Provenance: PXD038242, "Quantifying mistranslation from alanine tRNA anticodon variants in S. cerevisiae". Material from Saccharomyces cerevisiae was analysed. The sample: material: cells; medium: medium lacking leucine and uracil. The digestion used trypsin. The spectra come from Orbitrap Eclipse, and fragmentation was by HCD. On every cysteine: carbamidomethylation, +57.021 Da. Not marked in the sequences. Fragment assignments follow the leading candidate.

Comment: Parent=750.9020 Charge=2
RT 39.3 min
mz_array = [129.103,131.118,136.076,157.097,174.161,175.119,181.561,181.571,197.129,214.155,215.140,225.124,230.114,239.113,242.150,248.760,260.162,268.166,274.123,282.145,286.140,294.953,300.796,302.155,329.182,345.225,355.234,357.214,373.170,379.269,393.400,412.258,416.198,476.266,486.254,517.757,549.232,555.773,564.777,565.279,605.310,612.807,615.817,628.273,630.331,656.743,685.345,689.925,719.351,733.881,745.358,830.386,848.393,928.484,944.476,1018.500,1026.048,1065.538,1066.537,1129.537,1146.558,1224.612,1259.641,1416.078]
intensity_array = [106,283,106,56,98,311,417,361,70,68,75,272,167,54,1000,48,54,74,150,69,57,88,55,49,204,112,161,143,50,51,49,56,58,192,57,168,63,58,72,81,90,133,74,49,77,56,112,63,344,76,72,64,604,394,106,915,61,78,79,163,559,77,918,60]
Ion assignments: 175.119 [y(1)+] | 345.225 [y(2)+] | 476.266 [y(3)+] | 605.310 [y(4)+] | 719.351 [y(5)+] | 848.393 [y(6)+] | 1018.500 [y(7)+] | 1146.558 [y(8)+] | 1259.641 [y(9)+] | 630.331 [y(9)++] | 242.150 [b(2)+] | 355.234 [b(3)+] | 830.386 [y(6)-H2O+] | 1129.537 [y(8)-NH3+] | 564.777 [y(8)-H2O++] | 685.345 [y(10)-H2O++] | 225.124 [b(2)-NH3+] | 214.155 [a(2)+] | 302.155 [internal MK[Acetyl]] | 412.258 [internal LQK[Acetyl]] | 565.279 [y(8)-H2O++ M+1]
First choice: LQLQK[Acetyl]ENEMK[Acetyl]R (90%)
Modified residues: acetylation on K5 and acetylation on K10
Molecular formula: C63H109N19O21S
Mass error: +8.5 ppm
Matched intensity: 57%
Cleavages seen: 9 of 10
Taxon: Saccharomyces cerevisiae
Residues the ladder does not order: L1-Q2